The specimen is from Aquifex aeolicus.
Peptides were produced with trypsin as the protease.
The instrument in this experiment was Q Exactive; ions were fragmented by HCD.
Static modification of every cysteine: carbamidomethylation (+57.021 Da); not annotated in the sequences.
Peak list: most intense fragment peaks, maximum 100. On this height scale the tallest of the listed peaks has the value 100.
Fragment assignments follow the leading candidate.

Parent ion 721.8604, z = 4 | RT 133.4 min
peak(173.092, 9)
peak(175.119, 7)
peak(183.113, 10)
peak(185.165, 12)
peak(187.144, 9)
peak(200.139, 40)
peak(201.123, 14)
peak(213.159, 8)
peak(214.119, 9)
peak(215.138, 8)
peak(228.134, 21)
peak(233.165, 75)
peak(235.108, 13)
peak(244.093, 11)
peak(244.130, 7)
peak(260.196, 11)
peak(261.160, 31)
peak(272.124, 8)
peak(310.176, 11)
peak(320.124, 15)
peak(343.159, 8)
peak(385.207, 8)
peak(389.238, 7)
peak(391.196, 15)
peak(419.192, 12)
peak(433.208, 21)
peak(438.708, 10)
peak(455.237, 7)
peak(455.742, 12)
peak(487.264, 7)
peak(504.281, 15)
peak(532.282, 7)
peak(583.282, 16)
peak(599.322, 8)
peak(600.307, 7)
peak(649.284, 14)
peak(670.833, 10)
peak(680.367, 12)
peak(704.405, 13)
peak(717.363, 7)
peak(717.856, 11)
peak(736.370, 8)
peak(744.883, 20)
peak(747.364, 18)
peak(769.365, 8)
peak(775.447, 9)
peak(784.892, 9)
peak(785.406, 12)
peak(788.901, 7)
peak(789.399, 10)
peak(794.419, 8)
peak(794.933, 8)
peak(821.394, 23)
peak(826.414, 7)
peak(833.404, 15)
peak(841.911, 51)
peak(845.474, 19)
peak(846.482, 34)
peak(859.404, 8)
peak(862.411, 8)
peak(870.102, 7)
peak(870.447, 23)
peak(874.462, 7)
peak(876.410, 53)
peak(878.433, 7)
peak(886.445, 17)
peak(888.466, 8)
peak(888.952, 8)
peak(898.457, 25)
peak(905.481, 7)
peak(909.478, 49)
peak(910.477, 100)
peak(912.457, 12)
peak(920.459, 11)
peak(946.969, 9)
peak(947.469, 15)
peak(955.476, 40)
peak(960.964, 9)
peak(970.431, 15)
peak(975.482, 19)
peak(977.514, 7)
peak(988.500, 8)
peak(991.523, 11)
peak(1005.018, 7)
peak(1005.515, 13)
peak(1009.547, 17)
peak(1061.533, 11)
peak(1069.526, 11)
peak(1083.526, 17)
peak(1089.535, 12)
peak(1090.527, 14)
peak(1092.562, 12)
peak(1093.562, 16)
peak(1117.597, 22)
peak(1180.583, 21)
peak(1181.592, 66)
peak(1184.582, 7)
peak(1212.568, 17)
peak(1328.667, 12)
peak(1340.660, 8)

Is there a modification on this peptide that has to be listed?
No.

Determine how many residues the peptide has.
Residues: 23.

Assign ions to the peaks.
310.176 → y2
583.282 → y4
821.394 → y6
920.459 → y7
1083.526 → y8
1212.568 → y9
1340.660 → y10
670.833 → y10^2
784.892 → y12^2
841.911 → y13^2
898.457 → y14^2
955.476 → y15^2
1005.018 → y16^2
1069.526 → y17^2
886.445 → y21^3
228.134 → b2
747.364 → b6
876.410 → b7
438.708 → b7^2
975.482 → b8
1089.535 → b9
833.404 → y13-NH3^2
946.969 → y15-NH3^2
600.307 → b5-H2O
1184.582 → b10-H2O
200.139 → a2
1061.533 → a9
717.363 → prec-H2O^4
343.159 → internal-EVN
391.196 → internal-KDF
504.281 → internal-LKDF
947.469 → y15-NH3^2 13C
1005.515 → y16^2 13C

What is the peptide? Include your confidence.
NLKDFEEVNINEVKEYVTHSWYK [99%]